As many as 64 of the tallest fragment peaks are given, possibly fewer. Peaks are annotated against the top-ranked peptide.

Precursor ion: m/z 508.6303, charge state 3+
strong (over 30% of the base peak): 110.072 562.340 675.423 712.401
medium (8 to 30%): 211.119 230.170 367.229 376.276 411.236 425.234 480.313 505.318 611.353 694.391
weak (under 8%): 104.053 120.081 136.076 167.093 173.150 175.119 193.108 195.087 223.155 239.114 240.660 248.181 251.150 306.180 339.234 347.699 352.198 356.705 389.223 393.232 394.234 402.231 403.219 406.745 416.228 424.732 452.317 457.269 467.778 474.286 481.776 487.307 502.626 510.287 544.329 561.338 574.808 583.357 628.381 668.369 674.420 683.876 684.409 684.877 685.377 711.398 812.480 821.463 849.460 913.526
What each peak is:
110.072 → imm. H
562.340 → y3
675.423 → y4
712.401 → b4
230.170 → tag ion
611.353 → b3
480.313 → b2
376.276 → y1
425.234 → b5(2+)
694.391 → b4-18
367.229 → b1
211.119 → internal-TH-28
505.318 → y2
416.228 → b5-18(2+)
347.699 → b4-18(2+)
223.155 → internal-HL-28
406.745 → y5(2+)
251.150 → internal-HL
104.053 → imm. M
239.114 → internal-TH
849.460 → b5
684.409 → a4
481.776 → b6(2+)
812.480 → y5
583.357 → a3
356.705 → b4(2+)
306.180 → b3(2+)
821.463 → a5
502.626 → parent-18(3+)
510.287 → b7(2+)
457.269 → y6(2+)
452.317 → a2
544.329 → y3-18
339.234 → a1
574.808 → b8(2+)
487.307 → y2-18
913.526 → y6
240.660 → b2(2+)
352.198 → internal-THL
Peptide matches:
#1 [TMT6plex]-HLMTHLGEK[TMT6plex] - 99%
Chemical formula: C62[13C]8H116N16[15N]2O17S
Calculated mass: 1522.8696 Da
Precursor error: -0.3 ppm
Intensity explained: 85%
Backbone bonds with an ion: 8 of 8
From protein: Myosin essential light chain (I6LKT3)
Location: 107-115
Observed mass: 1522.869 Da
Residues whose order the peaks leave open: none

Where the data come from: Organism: Eriocheir sinensis. Sample conditions: material: androgenic gland. Cleaved with trypsin. Spectra from Q Exactive HF, fragmentation method HCD.